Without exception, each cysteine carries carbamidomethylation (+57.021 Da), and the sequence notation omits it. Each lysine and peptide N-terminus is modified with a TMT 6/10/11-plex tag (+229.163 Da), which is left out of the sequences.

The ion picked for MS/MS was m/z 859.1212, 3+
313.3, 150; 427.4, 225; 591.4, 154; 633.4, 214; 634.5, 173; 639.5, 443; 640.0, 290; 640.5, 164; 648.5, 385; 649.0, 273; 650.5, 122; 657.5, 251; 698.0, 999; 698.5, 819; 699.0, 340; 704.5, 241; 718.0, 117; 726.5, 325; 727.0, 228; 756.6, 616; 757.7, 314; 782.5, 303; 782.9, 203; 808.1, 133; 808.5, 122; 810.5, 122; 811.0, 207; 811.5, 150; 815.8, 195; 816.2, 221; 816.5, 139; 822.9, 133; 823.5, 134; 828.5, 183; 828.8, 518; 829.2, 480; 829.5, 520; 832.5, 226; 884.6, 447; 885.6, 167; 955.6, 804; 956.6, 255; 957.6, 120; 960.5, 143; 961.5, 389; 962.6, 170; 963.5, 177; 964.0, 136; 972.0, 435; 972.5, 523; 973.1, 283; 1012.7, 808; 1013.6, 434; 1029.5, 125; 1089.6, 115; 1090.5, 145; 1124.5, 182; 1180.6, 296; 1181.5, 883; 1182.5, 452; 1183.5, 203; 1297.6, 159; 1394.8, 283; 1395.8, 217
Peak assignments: nothing assigned
Candidate: unidentified
Precursor neutral mass: 2574.342 Da

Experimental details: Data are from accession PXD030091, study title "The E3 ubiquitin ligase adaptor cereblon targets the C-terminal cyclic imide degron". Species in the dataset: Homo sapiens and Bos taurus. Sample details: material: eye lens; extract: tryptic peptides, high-pH reversed-phase fraction; fraction: 4. Proteolysis: trypsin. Spectra from Orbitrap Fusion Lumos, fragmentation method CID. Expect fragment mass errors of up to 0.5 m/z.